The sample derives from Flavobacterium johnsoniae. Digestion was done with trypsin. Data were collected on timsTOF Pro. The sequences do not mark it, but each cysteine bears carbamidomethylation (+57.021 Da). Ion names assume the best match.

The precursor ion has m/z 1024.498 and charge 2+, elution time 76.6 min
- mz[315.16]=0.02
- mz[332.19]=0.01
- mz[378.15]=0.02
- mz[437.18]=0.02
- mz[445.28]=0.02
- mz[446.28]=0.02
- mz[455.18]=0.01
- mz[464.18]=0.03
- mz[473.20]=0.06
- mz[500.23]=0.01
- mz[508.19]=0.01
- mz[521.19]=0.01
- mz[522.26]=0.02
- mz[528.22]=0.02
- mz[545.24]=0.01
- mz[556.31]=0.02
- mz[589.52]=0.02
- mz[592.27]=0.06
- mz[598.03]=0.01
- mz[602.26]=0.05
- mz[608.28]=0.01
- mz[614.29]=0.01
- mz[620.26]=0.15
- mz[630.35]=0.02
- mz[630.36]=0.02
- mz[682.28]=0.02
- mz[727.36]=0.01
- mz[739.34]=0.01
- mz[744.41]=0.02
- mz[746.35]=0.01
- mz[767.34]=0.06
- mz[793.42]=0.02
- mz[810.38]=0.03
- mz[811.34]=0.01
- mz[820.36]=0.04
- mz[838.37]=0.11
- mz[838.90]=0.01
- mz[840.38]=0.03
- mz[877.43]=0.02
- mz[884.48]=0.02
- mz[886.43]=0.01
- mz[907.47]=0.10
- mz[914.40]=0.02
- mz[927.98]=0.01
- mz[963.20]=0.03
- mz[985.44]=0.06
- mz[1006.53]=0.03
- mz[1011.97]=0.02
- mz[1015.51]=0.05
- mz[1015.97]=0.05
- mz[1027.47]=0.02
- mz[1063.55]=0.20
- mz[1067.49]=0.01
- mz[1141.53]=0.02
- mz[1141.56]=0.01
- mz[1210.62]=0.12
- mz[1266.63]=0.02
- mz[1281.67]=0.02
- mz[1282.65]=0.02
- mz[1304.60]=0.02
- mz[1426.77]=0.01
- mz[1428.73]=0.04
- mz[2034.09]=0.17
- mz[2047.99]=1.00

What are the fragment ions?
332.19 [y3] | 445.28 [y4] | 630.36 [y6] | 744.41 [y7] | 907.47 [y8] | 1006.53 [y9] | 1063.55 [y10] | 1210.62 [y11] | 1281.67 [y12] | 1428.73 [y13] | 464.18 [b5] | 521.19 [b6] | 620.26 [b7] | 767.34 [b8] | 838.37 [b9] | 985.44 [b10] | 1141.53 [b12] | 1304.60 [b13] | 315.16 [y3-NH3] | 556.31 [y5-NH3] | 602.26 [b7-H2O] | 820.36 [b9-H2O] | 739.34 [a8] | 810.38 [a9] | 1015.51 [parent-H2O++] | 1015.97 [parent-NH3++] | 2047.99 [parent]

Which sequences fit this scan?
GSGDFGVFAFGVYNGQIANK (confidence 0.99)

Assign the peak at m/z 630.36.
The peak at m/z 630.36 is the ion y6, which here means the last 6 residues (GQIANK), charge 1+.

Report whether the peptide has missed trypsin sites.
Zero.

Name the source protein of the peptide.
Phosphate-selective porin O and P (SAMN05444388_11164, A0A1M7EWZ4), residues 224 to 243 (not unique: other genes encoding it, 1).